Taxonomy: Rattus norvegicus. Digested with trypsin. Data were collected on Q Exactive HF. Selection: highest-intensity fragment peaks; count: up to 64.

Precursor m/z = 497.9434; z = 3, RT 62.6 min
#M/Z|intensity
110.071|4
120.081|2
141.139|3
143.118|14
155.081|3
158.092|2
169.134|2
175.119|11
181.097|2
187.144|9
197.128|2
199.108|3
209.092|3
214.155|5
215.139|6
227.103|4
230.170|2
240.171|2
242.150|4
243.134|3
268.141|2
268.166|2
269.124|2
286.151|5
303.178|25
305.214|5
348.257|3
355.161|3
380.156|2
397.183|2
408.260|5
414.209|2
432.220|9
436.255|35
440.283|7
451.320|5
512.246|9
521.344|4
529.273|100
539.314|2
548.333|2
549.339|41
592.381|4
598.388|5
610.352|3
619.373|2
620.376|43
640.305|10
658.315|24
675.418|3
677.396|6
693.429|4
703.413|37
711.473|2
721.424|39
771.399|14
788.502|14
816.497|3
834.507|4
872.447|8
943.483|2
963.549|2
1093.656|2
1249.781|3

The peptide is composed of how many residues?
It contains 10 residues.

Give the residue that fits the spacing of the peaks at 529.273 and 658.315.
The observed gap, 129.042, agrees with the residue mass of glutamate (E), 129.043.

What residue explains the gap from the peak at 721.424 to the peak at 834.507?
With a residue mass of 113.084, leucine or isoleucine (L/I) matches the gap of 113.083.

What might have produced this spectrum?
(tmtpro)-MLATLEPEQR
Conf.: 99%

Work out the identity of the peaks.
y1-NH3	158.092
y1	175.119
int(TL-CO)	187.144
int(TL-H2O)	197.128
int(EP-CO)	199.108
int(EP-H2O)	209.092
int(TL)	215.139
int(EP)	227.103
int(LE)	243.134
y2-NH3	286.151
y2	303.178
cleaved tag	305.214
int(PEQ)	355.161
a1	408.260
y3-H2O	414.209
y3	432.220
b1	436.255
y4-NH3	512.246
a2	521.344
y4	529.273
b2	549.339
a3	592.381
b3	620.376
y5-H2O	640.305
y5	658.315
a4	693.429
b4-H2O	703.413
b4	721.424
y6	771.399
b5-H2O	816.497
b5	834.507
y7	872.447
y8	943.483
b6	963.549

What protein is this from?
Delta-1-pyrroline-5-carboxylate synthase (Aldh18a1, A0A8I6AAN3), residues 376 to 385.